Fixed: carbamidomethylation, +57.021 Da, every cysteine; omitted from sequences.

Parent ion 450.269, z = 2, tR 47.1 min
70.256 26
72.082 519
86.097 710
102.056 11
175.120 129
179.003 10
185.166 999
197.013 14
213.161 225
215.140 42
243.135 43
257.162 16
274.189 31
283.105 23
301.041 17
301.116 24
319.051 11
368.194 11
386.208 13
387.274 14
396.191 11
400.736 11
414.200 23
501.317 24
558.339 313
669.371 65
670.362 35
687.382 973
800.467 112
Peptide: VIEGNLVR
Estimated confidence: confident, 99%
PTMs: none; Molecular formula: C39H70N12O12; Monoisotopic mass: 898.5236 Da; Explained intensity: 97%; Precursor neutral mass: 898.523 Da; Order not shown by the fragments: none
Interpreted peaks: 72.08 Imm-V, 86.10 Imm-L/I, 102.06 Imm-E, 175.12 y1, 185.17 a2, 213.16 b2, 215.14 int(IE-CO), 243.14 int(IE), 257.16 y2-NH3, 274.19 y2, 283.11 int(EGN-H2O), 301.12 int(EGN), 387.27 y3, 400.74 y7++, 414.20 int(IEGN), 501.32 y4, 558.34 y5, 669.37 y6-H2O, 670.36 y6-NH3, 687.38 y6, 800.47 y7

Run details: For digestion, trypsin was used. Spectrometer: Q Exactive.